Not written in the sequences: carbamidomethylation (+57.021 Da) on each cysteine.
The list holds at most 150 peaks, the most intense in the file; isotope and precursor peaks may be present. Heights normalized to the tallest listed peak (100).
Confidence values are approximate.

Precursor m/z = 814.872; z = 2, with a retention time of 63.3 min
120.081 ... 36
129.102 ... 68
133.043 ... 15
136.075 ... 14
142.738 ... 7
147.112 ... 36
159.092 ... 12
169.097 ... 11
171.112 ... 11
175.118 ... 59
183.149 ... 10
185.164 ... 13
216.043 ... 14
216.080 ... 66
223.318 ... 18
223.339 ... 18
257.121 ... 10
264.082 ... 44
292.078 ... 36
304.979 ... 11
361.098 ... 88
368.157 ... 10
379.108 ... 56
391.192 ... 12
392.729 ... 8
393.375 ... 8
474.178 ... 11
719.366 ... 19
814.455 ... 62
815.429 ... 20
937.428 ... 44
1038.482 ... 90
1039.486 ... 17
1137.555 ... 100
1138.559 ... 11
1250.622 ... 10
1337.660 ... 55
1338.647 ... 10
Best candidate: CMSIVTSMTAGVSER - 99%
Precursor neutral mass: 1627.729 Da
Order not shown by the fragments: C1-M2, S7-M8, T9-V12, S13-E14
Interpreted peaks: 133.043 a1, 175.118 y1, 264.082 a2, 292.078 b2, 361.098 b3-18, 379.108 b3, 391.192 y3, 474.178 b4-18, 719.366 y7, 937.428 y9, 1038.482 y10, 1039.486 y10 iso1, 1137.555 y11, 1138.559 y11 iso1, 1250.622 y12, 1337.660 y13

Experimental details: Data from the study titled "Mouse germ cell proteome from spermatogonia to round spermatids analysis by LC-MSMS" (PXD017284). Sample: Mus musculus. Recorded for this sample: material: male germ cells; fraction: fraction 4. The peptides result from digestion with trypsin. Tandem mass spectra were obtained on Q Exactive HF by means of HCD fragmentation.